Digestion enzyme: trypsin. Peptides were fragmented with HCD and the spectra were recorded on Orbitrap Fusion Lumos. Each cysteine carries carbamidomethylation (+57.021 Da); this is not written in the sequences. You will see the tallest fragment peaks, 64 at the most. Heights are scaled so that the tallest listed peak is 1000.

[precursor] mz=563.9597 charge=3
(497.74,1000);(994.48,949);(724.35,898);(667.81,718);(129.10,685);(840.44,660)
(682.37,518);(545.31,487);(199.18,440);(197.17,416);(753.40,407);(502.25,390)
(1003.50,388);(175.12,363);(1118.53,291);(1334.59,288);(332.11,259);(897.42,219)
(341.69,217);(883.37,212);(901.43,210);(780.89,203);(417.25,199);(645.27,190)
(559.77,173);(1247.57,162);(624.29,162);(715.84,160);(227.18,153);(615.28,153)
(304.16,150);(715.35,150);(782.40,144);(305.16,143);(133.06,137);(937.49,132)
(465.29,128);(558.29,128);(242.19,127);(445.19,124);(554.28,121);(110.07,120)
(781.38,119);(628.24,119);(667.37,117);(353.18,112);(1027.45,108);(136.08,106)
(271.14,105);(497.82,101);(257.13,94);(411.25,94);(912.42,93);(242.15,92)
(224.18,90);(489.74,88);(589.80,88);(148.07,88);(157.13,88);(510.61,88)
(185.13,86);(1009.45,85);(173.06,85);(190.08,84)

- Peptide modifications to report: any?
  No, none.

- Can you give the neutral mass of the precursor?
  The neutral mass is 1688.857 Da, from (m/z − 1.00728) × 3.

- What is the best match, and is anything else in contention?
  AAQQLALPDDQQHVR - 99%

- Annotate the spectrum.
    497.74 y8^2+
  994.48 y8
  175.12 y1
  897.42 y7
  782.40 y6
  558.29 parent-17^3+
  554.28 y9^2+
  110.07 Imm-H
  667.37 y5
  271.14 b3
  411.25 y3
  589.80 y10^2+
Probably co-isolated: KILSEDYSAHQIER (3+), giving b2 242.19, y2 304.16, y3 417.25, y4 545.31, y5 682.37, y6 753.40, y7 840.44, y8 1003.50, y9 1118.53, y10 1247.57